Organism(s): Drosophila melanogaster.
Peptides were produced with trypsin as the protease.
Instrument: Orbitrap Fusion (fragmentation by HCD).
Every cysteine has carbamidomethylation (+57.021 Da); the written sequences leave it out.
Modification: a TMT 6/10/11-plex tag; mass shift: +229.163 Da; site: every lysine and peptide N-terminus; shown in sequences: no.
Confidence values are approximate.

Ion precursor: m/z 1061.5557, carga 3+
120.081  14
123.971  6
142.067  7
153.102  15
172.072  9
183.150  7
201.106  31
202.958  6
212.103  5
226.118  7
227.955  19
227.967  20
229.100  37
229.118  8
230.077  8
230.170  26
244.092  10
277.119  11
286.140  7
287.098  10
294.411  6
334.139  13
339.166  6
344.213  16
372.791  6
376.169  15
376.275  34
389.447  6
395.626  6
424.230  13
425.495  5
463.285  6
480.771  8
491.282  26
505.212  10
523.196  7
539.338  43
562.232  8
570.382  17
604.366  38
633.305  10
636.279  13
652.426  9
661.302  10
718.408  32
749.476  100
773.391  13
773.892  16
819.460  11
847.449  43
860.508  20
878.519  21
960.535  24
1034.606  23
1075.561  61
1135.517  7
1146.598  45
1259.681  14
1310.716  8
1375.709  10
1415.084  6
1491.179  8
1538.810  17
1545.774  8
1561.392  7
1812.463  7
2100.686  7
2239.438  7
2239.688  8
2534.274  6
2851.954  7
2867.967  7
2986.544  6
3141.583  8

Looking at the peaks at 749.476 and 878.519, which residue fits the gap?
The step is 129.043; glutamate (E) has residue mass 129.043 and matches it.

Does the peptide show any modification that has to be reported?
No.

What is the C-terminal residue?
Residue: lysine (K).

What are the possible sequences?
NFINELDAIDNGVPMFEGVEPIYK
Certainty: high

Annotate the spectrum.
imm F (120.081); internal NG (172.072); internal PM-CO (201.106); internal PM (229.100); internal LD (229.118); internal DN (230.077); intact tag (230.170); internal NE (244.092); internal FE (277.119); internal EGV (286.140); internal DNG (287.098); internal FEG (334.139); b1 (344.213); internal PMF (376.169); y1 (376.275); a2 (463.285); b2 (491.282); internal PMFE (505.212); y2 (539.338); internal PMFEG (562.232); b3 (604.366); y3 (652.426); internal PMFEGV (661.302); b4 (718.408); y4 (749.476); a5 (819.460); b5 (847.449); y5-H2O (860.508); y5 (878.519); b6 (960.535); y7 (1034.606); b7 (1075.561); b8 (1146.598); b9 (1259.681); y9 (1310.716); y11 (1538.810); b12 (1545.774)

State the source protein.
LD44814p (CG11980, Q8MQQ5), residues 157 to 180 (other genes whose proteins hold it: 2).